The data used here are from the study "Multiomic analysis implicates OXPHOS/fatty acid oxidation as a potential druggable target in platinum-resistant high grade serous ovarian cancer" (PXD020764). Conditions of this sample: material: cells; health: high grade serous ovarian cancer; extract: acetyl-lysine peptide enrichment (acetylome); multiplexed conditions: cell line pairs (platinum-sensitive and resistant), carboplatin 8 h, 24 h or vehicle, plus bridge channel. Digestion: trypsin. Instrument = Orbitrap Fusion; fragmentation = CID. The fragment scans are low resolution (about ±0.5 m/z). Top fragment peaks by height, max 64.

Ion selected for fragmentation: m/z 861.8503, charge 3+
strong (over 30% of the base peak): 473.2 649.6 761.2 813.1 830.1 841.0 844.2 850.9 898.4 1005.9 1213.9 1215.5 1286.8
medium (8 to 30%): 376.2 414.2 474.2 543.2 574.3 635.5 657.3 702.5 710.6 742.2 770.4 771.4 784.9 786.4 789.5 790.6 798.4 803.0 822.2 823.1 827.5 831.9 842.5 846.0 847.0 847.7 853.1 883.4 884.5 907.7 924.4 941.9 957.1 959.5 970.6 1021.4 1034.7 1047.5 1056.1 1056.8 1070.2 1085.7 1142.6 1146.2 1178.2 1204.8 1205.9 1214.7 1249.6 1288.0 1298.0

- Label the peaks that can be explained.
  376.2  y1+ +K(tmt)
473.2  y2+ +P
574.3  y3+ +T
702.5  y4+ +Q
789.5  y5+ +S
959.5  y6+ +K(ac)
1286.8  y9+ +PTE
850.9  y11++ +GK(tmt)
907.7  y12++ +I
1021.4  y14++ +NL
1085.7  y15++ +E
1142.6  y16++ +I
414.2  b2+ +(tmt)-AI
543.2  b3+ +E
657.3  b4+ +N
770.4  b5+ +L
883.4  b6+ +I
649.6  b8++ +GK(tmt)
813.1  b11++ +PTE
898.4  b12++ +K(ac)
1005.9  b14++ +SQ
1056.1  b15++ +T
474.2  y2+ isotope
771.4  b5+ isotope
790.6  y5+ isotope
884.5  b6+ isotope
1288.0  y9+ isotope

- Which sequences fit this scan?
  {"(tmt)-AIENLIGK(tmt)PTEK(ac)SQTPK(tmt)": 0.99}

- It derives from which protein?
  Remodeling and spacing factor 1 (RSF1, Q96T23), residues 1379 to 1395.

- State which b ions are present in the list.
  b2, b3, b4, b5, b6, b8, b11, b12, b14 and b15.